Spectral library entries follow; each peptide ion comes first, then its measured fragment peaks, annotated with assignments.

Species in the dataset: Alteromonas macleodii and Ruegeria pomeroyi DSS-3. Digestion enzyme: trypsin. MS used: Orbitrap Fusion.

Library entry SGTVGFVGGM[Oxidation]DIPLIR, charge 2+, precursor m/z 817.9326
    157.133 / 23%
    169.097 / 17%
    175.119 / 59% = y1
    181.110 / 12%
    183.113 / 13%
    185.128 / 35%
    200.102 / 19%
    201.123 / 15%
    205.097 / 14%
    209.104 / 36%
    211.144 / 13%
    213.087 / 12%
    214.118 / 13% = int. VGG
    227.102 / 12%
    228.098 / 46% = b3-H2O
    240.134 / 16%
    244.165 / 47%
    246.108 / 41% = b3
    271.147 / 11%
    274.122 / 21%
    285.120 / 11%
    299.171 / 31%
    304.165 / 19% = int. VGF
    316.169 / 26%
    320.134 / 18%
    326.183 / 11%
    327.166 / 20% = b4-H2O
    327.202 / 13%
    338.144 / 14%
    343.208 / 19%
    345.158 / 11%
    359.206 / 14%
    366.177 / 11%
    384.187 / 25% = b5-H2O
    387.206 / 23%
    451.232 / 16%
    458.243 / 13%
    481.318 / 14%
    498.340 / 98% = y4
    513.241 / 14%
    531.256 / 39% = b6-H2O
    541.310 / 94%
    549.266 / 12% = b6
    611.424 / 63% = y5
    654.394 / 23%
    866.518 / 16%
    923.530 / 100% = y9-CH4SO
    930.513 / 15% = y8
    946.498 / 25%
    987.528 / 85% = y9
    1022.601 / 51% = y10-CH4SO
    1024.574 / 16%
    1061.526 / 56%
    1086.597 / 40% = y10
    1160.595 / 44%
    1169.681 / 19%
    1226.691 / 48% = y12-CH4SO
    1231.635 / 31%
    1233.653 / 23%
    1234.675 / 14%
    1290.687 / 39% = y12
    1302.672 / 21%
    1303.666 / 21%
    1434.693 / 11%
Reliability: high, 99%

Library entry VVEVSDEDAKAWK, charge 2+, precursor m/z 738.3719
    152.057 / 5%
    159.091 / 5% = immonium W
    171.149 / 100% = a2
    175.119 / 5%
    183.113 / 10%
    199.144 / 82% = b2
    201.123 / 28% = int. VE-CO
    203.066 / 4% = int. SD
    211.107 / 5% = int. VE-H2O
    229.118 / 26% = int. VE
    245.076 / 4% = int. DE
    258.123 / 3% = int. AW
    298.141 / 4%
    300.192 / 4% = a3
    310.176 / 2% = b3-H2O
    328.186 / 58% = b3
    332.108 / 4% = int. SDE
    333.192 / 12% = y2
    360.103 / 5% = int. DED
    386.207 / 3%
    399.261 / 3% = a4
    401.286 / 3%
    404.229 / 15% = y3
    413.169 / 3%
    415.219 / 3% = int. VEVS
    427.254 / 3% = b4
    429.126 / 3%
    447.135 / 7% = int. SDED
    500.159 / 3%
    515.245 / 3%
    518.172 / 10%
    525.249 / 8% = y9(2+)
    532.324 / 9% = y4
    546.201 / 2%
    574.782 / 7% = y10(2+)
    603.361 / 17% = y5
    617.240 / 3%
    630.294 / 10% = y11-H2O(2+)
    639.306 / 5% = y11(2+)
    646.266 / 4%
    688.836 / 5% = y12(2+)
    699.295 / 5%
    717.303 / 14%
    718.406 / 9%
    728.869 / 3%
    729.378 / 3%
    746.277 / 3%
    798.355 / 3%
    816.367 / 8%
    829.422 / 3% = y7-H2O
    847.428 / 12% = y7
    875.379 / 2%
    903.381 / 7%
    927.404 / 7%
    945.417 / 11%
    962.457 / 15% = y8
    1002.455 / 4%
    1031.479 / 4% = y9-H2O
    1049.488 / 54% = y9
    1131.505 / 5%
    1143.561 / 3% = b11
    1148.556 / 25% = y10
    1259.592 / 8% = y11-H2O
    1277.599 / 31% = y11
Reliability: high, 99%